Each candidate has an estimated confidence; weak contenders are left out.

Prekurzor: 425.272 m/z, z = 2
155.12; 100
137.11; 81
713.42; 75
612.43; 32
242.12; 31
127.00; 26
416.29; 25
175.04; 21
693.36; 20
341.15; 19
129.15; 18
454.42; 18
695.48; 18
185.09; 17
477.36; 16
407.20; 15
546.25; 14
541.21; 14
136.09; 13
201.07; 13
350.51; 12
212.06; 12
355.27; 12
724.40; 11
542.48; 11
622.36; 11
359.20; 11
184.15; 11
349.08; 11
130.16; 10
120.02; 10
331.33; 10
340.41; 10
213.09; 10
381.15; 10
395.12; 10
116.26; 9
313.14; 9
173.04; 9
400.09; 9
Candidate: K[+8.0142]TASVLSK[+8.0142]
Certainty: 99%
Molecular formula: C24[13C]12H68N6[15N]4O12
Bonds covered: 7 of 7
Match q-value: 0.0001
Protein: Ribosomal L1 domain-containing protein 1 (RSL1D1, O76021)
Taxon: Homo sapiens
Residues the ladder does not order: none
Assignments: 137.11 = y1-18; 155.12 = y1; 242.12 = y2; 355.27 = y3; 416.29 = prec-18^2; 454.42 = y4; 477.36 = b5-18; 541.21 = y5; 612.43 = y6; 695.48 = b7; 713.42 = y7

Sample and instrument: Taxon: Homo sapiens. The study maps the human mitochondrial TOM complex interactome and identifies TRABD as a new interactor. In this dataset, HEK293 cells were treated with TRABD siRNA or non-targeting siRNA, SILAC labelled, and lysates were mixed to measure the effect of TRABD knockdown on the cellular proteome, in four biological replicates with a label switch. Sample conditions: strain: HEK293 Flp-In T-REx; material: whole cell lysate; medium: SILAC DMEM high glucose with 10% dialyzed FBS; time: 72 h after siRNA transfection; silac mix: TRABD siRNA versus non-targeting siRNA. Digestion was done with trypsin. Fragmentation by HCD; spectra measured on Orbitrap Ascend. Fragments were measured at unit resolution, so match them within 0.5 m/z.